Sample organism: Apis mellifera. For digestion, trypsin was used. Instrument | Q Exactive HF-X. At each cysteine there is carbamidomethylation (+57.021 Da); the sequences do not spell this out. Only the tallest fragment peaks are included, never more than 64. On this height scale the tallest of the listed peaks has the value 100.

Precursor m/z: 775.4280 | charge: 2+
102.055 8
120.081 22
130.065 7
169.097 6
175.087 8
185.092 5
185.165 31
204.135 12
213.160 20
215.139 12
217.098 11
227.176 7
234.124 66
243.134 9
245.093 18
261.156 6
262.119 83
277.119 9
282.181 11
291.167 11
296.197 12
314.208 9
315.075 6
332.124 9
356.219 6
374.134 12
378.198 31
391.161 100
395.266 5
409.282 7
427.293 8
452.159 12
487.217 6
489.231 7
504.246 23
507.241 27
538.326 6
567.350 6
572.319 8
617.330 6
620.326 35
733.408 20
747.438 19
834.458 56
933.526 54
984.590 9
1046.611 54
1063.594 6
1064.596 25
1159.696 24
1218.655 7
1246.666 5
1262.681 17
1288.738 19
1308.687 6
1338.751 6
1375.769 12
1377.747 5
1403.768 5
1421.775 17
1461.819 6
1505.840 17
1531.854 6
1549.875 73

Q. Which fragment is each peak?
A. y2 = 204.135 | y3 = 291.167 | y4 = 378.198 | y5 = 507.241 | y6 = 620.326 | y7 = 733.408 | y8 = 834.458 | y9 = 933.526 | y10 = 1046.611 | y11 = 1159.696 | y12 = 1288.738 | b2 = 262.119 | b3 = 391.161 | b4 = 504.246 | b5 = 617.330 | y5-H2O = 489.231 | b2-NH3 = 245.093 | b3-NH3 = 374.134 | b4-NH3 = 487.217 | a2 = 234.124 | internal LV-CO = 185.165 | internal LV = 213.160 | internal TI = 215.139 | internal IL = 227.176 | internal EI = 243.134 | internal FE = 277.119 | internal LVT-H2O = 296.197 | internal LVT = 314.208 | internal EIL = 356.219 | internal ILVT = 427.293 | Imm-E = 102.055 | Imm-F = 120.081

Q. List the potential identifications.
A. NFEILVTILESSGK (confidence 99%)

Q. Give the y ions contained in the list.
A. y2, y3, y4, y5, y6, y7, y8, y9, y10, y11 and y12.

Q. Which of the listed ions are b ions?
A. b2, b3, b4 and b5.